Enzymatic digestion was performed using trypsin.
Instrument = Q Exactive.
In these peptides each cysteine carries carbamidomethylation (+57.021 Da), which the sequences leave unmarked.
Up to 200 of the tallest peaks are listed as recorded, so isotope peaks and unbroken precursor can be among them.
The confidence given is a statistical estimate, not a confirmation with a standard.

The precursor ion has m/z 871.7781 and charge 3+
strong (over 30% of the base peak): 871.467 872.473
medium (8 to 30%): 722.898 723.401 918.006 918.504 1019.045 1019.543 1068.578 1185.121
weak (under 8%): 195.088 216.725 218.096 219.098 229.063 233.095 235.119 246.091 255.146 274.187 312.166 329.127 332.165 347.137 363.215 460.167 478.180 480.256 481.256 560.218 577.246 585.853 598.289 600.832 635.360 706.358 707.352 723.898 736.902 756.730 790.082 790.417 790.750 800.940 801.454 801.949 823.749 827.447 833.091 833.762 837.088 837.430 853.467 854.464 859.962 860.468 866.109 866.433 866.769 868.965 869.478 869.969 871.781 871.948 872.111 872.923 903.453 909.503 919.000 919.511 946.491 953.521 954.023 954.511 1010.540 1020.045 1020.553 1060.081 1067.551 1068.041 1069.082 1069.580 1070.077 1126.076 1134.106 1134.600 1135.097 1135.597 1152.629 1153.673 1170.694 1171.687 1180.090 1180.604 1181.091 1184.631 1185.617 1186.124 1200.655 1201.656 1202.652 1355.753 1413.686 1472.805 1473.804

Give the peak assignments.
255.15 → y2
312.17 → y3
480.26 → y5
706.36 → y7
1200.66 → y11
600.83 → y11^2+
1472.81 → y14
736.90 → y14^2+
800.94 → y15^2+
869.48 → y16^2+
918.01 → y17^2+
953.52 → y18^2+
1019.05 → y19^2+
1068.58 → y20^2+
1134.11 → y21^2+
1184.63 → y22^2+
790.08 → y22^3+
833.76 → y23^3+
246.09 → b2
347.14 → b3
478.18 → b4
577.25 → b5
1413.69 → b13
707.35 → b13^2+
954.51 → b17^2+
1067.55 → b19^2+
1180.09 → b22^2+
909.50 → y17-17^2+
1010.54 → y19-17^2+
1060.08 → y20-17^2+
229.06 → b2-17
329.13 → b3-18
460.17 → b4-18
560.22 → b5-17
218.10 → a2
866.11 → parent-17^3+
871.78 → parent^3+
195.09 → int GH
233.10 → int MT
235.12 → int PH
332.17 → int TMV
363.22 → int PHK
635.36 → int PHKGSK
219.10 → a2 13C
481.26 → y5 13C
790.42 → y22^3+ 13C
790.75 → y22^3+ 13C2
872.11 → parent^3+ 13C
918.50 → y17^2+ 13C
919.00 → y17^2+ 13C2
954.02 → y18^2+ 13C
1019.54 → y19^2+ 13C
1020.05 → y19^2+ 13C2
1020.55 → y19^2+ 13C3
1069.08 → y20^2+ 13C
1069.58 → y20^2+ 13C2
1070.08 → y20^2+ 13C3
1134.60 → y21^2+ 13C
1135.10 → y21^2+ 13C2
1135.60 → y21^2+ 13C3
1201.66 → y11 13C
1202.65 → y11 13C2
1473.80 → y14 13C

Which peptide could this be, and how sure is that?
NMTMVMAPHKGSKPQRLPEPAGHV [0.99]